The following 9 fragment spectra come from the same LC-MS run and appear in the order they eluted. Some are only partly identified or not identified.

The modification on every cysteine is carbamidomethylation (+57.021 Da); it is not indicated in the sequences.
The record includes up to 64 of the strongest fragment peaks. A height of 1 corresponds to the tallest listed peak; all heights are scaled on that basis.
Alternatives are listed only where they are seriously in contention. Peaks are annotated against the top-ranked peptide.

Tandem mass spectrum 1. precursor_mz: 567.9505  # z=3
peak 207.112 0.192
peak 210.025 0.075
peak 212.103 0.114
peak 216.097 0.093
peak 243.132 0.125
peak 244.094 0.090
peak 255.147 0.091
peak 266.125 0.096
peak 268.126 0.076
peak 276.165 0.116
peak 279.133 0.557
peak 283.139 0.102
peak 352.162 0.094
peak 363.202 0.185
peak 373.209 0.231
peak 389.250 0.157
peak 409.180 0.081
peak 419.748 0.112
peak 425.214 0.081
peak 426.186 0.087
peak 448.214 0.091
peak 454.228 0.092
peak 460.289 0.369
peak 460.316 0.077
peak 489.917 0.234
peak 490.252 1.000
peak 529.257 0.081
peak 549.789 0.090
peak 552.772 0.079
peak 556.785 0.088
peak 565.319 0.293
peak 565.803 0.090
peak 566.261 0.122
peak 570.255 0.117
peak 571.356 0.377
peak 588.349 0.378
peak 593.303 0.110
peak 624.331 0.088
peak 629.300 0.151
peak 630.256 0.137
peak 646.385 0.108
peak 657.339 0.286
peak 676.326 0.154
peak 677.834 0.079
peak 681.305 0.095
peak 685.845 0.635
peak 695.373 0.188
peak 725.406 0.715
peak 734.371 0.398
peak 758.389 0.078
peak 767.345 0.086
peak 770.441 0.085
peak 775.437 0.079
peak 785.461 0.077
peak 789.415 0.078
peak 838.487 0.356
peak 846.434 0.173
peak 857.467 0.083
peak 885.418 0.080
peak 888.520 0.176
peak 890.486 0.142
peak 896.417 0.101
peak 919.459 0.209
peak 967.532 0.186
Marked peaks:
276.165	y2
389.250	y3
460.289	y4
588.349	y5
725.406	y6
363.202	y6^2
838.487	y7
419.748	y7^2
967.532	y8
549.789	y9^2
593.303	y10^2
657.339	y12^2
685.845	y13^2
734.371	y14^2
489.917	y14^3
207.112	a2
212.103	int. PGG
216.097	int. GAS
283.139	int. PGGA
Assignment: AYPGGASMEIHQALTR
ID confidence: 0.99
Lower-ranked matches: none close
Modified residues: none | Theoretical neutral mass: 1700.8304 Da | Intensity explained: 42% | Peptide ends: one end was not made by the enzyme

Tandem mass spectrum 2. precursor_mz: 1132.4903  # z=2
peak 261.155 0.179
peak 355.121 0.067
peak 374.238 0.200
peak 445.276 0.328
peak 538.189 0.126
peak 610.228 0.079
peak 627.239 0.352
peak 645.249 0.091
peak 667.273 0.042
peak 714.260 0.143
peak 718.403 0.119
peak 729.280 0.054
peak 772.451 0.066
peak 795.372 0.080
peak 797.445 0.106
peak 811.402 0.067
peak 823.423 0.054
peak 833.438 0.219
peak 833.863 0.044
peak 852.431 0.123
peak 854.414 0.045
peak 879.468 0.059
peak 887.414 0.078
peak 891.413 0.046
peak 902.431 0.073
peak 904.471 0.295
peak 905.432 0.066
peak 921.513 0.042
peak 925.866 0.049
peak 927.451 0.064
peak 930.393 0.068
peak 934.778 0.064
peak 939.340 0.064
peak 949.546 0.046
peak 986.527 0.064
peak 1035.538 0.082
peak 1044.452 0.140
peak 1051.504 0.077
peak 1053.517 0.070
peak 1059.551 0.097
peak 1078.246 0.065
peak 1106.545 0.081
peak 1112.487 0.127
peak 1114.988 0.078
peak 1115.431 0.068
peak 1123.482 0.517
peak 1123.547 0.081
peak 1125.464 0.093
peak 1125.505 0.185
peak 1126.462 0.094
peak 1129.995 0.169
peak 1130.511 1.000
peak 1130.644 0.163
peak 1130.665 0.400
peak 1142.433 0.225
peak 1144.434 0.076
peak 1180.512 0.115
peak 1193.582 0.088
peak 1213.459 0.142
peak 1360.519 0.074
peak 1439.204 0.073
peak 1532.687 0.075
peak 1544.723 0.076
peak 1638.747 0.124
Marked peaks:
261.155	y2
374.238	y3
445.276	y4
718.403	y7
833.438	y8
904.471	y9
1051.504	y10
1193.582	y12
355.121	b4
627.239	b7
714.260	b8
1142.433	b12
1213.459	b13
1360.519	b14
1532.687	y15-18
538.189	b6-18
939.340	b10-18
1123.482	p-18^2
Assignment: EN(-nh3)GASNASDQNAAM(ox)ADSSVALNK
ID confidence: 0.55
Lower-ranked matches: ENGASN(-nh3)ASDQNAAM(ox)ADSSVALNK, 0.15
These differ only in where the modification sits.

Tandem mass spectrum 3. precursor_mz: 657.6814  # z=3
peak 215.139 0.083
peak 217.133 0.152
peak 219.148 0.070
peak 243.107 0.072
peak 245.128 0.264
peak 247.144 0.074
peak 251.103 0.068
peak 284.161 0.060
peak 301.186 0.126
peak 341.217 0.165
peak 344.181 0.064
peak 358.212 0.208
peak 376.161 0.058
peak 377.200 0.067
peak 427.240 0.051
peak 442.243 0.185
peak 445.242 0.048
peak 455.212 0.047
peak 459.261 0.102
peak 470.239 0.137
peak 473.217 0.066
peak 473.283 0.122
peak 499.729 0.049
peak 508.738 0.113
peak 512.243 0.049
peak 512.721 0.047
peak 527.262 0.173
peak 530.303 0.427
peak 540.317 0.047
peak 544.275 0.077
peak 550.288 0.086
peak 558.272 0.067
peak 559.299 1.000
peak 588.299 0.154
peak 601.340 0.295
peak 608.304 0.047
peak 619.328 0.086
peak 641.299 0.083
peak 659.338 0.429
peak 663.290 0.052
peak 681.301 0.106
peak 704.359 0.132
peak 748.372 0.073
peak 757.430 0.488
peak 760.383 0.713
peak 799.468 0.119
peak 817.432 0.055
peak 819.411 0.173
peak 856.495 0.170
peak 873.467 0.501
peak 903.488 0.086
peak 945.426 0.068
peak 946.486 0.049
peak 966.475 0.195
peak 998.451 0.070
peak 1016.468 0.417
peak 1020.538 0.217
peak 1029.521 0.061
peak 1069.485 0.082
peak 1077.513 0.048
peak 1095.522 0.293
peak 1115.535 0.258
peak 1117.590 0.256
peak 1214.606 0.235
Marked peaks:
473.283	y5
530.303	y6
601.340	y7
757.430	y9
856.495	y10
215.139	b2
945.426	b8
473.217	b8^2
1016.468	b9
508.738	b9^2
1115.535	b10
558.272	b10^2
1214.606	b11
998.451	b9-18
499.729	b9-18^2
243.107	int. GAGG
Assignment: TIVDHTYDAVVVGAGGAGLR
ID confidence: 0.90
Lower-ranked matches: none close
Modified residues: none | Theoretical neutral mass: 1970.0221 Da | Intensity explained: 29% | Peptide ends: one end was not made by the enzyme

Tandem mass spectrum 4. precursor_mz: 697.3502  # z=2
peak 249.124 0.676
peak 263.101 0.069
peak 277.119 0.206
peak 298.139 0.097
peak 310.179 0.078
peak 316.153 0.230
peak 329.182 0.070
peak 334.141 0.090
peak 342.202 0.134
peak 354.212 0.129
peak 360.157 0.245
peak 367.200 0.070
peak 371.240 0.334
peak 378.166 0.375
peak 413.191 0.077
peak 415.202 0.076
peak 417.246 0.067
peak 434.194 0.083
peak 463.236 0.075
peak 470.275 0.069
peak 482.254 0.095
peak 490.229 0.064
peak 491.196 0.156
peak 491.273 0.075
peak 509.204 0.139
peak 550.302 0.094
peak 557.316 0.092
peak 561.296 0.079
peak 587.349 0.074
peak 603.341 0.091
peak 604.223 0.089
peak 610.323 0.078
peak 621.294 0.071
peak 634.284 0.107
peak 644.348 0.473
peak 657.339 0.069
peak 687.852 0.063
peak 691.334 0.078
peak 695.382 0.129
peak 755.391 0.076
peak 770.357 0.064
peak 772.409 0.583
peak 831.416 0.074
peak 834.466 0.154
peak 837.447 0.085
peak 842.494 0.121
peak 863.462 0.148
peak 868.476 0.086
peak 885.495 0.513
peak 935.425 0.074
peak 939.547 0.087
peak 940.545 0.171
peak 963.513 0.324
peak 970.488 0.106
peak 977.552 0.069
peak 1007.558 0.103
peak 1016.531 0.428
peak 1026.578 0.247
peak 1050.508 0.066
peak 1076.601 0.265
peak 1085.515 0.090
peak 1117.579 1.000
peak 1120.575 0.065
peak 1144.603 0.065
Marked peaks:
371.240	y3
557.316	y4
644.348	y5
772.409	y6
885.495	y7
1016.531	y8
1117.579	y9
277.119	b2
378.166	b3
509.204	b4
354.212	y3-17
755.391	y6-17
868.476	y7-17
360.157	b3-18
491.196	b4-18
249.124	a2
329.182	int. LQS
Assignment: (+26)-SYTMLQSWPVR
ID confidence: 0.85
Lower-ranked matches: none close
Modified residues: an acetaldehyde adduct on the N-terminus | Theoretical neutral mass: 1392.6860 Da | Intensity explained: 54%

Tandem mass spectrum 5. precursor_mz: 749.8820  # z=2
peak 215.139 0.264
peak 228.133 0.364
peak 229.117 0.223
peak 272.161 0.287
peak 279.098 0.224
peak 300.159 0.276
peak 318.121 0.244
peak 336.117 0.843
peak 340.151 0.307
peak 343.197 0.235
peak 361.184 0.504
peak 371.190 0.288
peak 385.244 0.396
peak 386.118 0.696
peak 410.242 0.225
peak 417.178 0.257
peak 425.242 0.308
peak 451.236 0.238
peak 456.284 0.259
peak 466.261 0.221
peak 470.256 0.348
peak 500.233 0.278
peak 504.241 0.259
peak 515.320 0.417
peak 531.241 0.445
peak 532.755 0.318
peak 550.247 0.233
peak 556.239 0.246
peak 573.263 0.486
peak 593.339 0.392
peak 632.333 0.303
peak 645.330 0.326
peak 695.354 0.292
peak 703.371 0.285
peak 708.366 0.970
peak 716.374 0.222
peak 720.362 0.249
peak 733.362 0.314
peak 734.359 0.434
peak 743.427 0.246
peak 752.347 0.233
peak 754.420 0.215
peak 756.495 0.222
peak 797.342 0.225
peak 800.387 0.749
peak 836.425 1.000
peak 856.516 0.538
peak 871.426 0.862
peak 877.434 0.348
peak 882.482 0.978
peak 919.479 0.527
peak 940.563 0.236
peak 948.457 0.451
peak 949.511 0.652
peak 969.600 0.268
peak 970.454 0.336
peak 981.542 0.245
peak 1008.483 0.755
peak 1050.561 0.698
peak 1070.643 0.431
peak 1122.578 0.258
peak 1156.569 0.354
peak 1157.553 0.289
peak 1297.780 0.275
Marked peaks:
593.339	y5
708.366	y6
836.425	y7
949.511	y8
1050.561	y9
279.098	b2
336.117	b3
550.247	b5
466.261	y8-18^2
645.330	b6-18
272.161	int. GLT
343.197	int. TLQ
385.244	int. GLTL
456.284	int. LTLQ
504.241	int. LQN(deam)F
Assignment: DYGLTLQN(deam)FASIR
ID confidence: 0.99
Lower-ranked matches: none close
Modified residues: deamidation on N8 | Theoretical neutral mass: 1497.7464 Da | Intensity explained: 28% | Protein's organism: Arabidopsis thaliana

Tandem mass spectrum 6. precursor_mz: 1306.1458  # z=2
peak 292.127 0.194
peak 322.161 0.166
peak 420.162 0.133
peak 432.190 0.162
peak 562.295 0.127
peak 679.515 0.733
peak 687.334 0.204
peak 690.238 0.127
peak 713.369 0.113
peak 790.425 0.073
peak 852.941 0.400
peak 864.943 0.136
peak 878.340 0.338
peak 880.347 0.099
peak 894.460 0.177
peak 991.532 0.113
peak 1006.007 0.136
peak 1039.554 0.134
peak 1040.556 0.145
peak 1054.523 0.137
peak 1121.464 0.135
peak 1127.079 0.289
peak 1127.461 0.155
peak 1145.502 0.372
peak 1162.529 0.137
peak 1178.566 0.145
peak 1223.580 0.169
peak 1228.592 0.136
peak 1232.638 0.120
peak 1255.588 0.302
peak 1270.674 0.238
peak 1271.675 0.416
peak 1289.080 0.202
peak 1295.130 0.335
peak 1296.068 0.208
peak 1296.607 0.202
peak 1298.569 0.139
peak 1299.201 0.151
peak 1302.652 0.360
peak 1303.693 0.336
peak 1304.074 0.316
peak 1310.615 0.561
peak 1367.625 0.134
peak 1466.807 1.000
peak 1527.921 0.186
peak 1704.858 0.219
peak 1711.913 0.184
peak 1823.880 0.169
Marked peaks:
1270.674	y11
1466.807	y13
878.340	b8
1145.502	b11
1823.880	b18
Assignment: FANSDPDMPAVPVPASQVNDWLLK
ID confidence: 0.60
Lower-ranked matches: none close

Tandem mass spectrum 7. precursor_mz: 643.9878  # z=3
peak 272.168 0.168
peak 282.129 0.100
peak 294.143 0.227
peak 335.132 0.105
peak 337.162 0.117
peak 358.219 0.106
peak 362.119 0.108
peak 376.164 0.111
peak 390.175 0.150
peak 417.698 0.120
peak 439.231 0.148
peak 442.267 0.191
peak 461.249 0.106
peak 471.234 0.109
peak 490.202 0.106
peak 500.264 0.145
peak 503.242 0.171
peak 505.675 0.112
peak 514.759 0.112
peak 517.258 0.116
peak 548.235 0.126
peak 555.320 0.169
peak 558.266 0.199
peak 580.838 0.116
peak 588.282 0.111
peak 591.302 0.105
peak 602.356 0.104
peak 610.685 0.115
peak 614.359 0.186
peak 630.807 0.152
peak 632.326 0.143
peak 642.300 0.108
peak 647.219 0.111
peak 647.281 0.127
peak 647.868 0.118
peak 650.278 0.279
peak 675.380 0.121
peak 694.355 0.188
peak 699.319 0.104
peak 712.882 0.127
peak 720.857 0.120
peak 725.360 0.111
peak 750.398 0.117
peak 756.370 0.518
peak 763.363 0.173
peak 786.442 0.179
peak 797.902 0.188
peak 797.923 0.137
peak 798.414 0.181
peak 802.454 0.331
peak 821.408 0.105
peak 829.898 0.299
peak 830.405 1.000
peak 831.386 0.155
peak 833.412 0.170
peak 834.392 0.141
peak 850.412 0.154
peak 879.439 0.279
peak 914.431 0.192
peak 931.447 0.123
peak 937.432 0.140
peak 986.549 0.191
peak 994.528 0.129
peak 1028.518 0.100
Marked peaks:
272.168	y2
503.242	y4
650.278	y5
763.363	y6
834.392	y7
417.698	y7^2
720.857	y13^2
756.370	y14^2
829.898	y15^2
879.439	y16^2
591.302	b6
797.902	y15-64^2
Assignment: ATVFATDAILAALM(ox)CAPR with a sodium ion in place of a proton (+21.982 Da) (unlocalised)
ID confidence: 0.90
Lower-ranked matches: none close

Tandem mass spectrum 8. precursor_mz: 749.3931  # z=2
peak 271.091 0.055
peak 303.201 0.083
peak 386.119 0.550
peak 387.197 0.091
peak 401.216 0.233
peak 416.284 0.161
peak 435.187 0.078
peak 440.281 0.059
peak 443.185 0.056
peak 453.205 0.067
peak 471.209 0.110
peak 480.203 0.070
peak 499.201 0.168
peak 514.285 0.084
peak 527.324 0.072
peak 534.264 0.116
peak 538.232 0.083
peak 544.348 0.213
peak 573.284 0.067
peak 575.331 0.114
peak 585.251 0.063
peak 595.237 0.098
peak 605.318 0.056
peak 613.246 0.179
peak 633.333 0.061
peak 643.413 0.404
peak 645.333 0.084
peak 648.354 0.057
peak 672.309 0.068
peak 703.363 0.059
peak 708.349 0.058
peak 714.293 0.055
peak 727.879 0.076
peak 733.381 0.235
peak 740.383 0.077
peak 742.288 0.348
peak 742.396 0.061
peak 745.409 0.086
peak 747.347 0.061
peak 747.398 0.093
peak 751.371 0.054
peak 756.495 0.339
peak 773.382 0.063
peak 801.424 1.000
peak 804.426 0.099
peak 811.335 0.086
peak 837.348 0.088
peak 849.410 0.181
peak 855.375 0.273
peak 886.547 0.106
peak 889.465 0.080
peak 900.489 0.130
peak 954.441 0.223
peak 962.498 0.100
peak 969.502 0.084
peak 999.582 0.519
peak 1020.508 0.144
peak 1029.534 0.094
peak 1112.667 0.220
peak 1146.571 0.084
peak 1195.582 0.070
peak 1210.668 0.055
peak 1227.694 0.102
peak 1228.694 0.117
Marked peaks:
303.201	y3
416.284	y4
544.348	y5
643.413	y6
756.495	y7
999.582	y9
1112.667	y10
1227.694	y11
271.091	b2
386.119	b3
499.201	b4
613.246	b5
742.288	b6
855.375	b7
954.441	b8
1195.582	b10
1210.668	y11-17
595.237	b5-18
471.209	a4
585.251	a5
714.293	a6
740.383	p-18^2
1228.694	y11 isotope
Assignment: (+26)-EDDLNEIVQLVGK
ID confidence: 0.90
Lower-ranked matches: none close
Modified residues: an acetaldehyde adduct on the N-terminus | Theoretical neutral mass: 1496.7722 Da | Intensity explained: 49%

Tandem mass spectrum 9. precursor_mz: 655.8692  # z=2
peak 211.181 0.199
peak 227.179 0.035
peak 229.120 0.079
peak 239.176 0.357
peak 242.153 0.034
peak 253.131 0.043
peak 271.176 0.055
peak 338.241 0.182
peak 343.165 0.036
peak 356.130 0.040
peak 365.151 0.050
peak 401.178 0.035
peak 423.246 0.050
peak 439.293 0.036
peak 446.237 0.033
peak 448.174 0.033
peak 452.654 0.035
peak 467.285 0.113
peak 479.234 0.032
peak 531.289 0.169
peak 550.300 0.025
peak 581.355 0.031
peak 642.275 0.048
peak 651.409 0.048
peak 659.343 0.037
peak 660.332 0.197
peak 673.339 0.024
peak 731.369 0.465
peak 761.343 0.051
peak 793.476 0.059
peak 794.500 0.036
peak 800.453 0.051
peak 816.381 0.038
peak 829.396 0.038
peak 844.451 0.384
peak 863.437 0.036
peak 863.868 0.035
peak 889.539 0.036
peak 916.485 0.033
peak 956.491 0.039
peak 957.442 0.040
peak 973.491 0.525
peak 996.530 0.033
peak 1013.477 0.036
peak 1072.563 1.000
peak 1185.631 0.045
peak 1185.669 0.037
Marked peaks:
531.289	y4
660.332	y5
731.369	y6
844.451	y7
973.491	y8
1072.563	y9
239.176	b2
338.241	b3
467.285	b4
651.409	b6
401.178	y3-17
211.181	a2
439.293	a4
229.120	int. VE
Assignment: (+26)-VLVELAELQDR
ID confidence: 0.85
Lower-ranked matches: none close
Modified residues: an acetaldehyde adduct on the N-terminus | Theoretical neutral mass: 1309.7242 Da | Intensity explained: 75%

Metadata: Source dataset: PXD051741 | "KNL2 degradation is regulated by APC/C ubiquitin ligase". Source organism: Arabidopsis thaliana. Experimental condition: extract: IgG bead affinity purification, in-gel tryptic digest. For digestion, trypsin was used. Instrument | maXis.